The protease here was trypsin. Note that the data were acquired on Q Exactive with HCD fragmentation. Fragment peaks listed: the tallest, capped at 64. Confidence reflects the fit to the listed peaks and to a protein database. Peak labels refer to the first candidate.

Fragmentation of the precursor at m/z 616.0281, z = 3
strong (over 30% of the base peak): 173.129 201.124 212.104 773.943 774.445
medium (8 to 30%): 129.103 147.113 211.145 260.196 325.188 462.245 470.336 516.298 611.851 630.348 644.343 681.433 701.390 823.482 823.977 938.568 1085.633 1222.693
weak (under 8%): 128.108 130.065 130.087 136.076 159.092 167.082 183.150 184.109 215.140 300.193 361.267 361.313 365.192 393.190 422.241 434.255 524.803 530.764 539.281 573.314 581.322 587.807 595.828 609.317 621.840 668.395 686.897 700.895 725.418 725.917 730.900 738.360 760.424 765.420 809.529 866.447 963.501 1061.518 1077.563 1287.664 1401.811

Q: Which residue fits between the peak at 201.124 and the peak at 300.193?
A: It works out to 99.069, which fits valine (V) (residue mass 99.068).

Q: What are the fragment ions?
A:
m/z 147.113: y1 +K
m/z 260.196: y2 +I
m/z 470.336: y4 +PL
m/z 681.433: y6 +PN
m/z 809.529: y7 +K
m/z 938.568: y8 +E
m/z 1085.633: y9 +F
m/z 1222.693: y10 +H
m/z 611.851: y10^2+
m/z 668.395: y11^2+ +I
m/z 725.418: y12^2+ +N
m/z 773.943: y13^2+ +P
m/z 516.298: y13^3+
m/z 823.482: y14^2+ +V
m/z 201.124: b2 +SL
m/z 300.193: b3 +V
m/z 129.103: y1-18
m/z 130.087: y1-17
m/z 765.420: y13-17^2+
m/z 173.129: a2
m/z 183.150: internal-PL-28
m/z 184.109: internal-PN-28
m/z 211.145: internal-PL
m/z 212.104: internal-PN
m/z 325.188: internal-PNI
m/z 365.192: internal-NIH
m/z 422.241: internal-PNPL
m/z 462.245: internal-PNIH
m/z 609.317: internal-PNIHF
m/z 738.360: internal-PNIHFE
m/z 725.917: y12^2+ isotope
m/z 774.445: y13^2+ isotope
m/z 823.977: y14^2+ isotope

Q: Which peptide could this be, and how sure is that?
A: SLVPNIHFEKPNPLIK [0.99]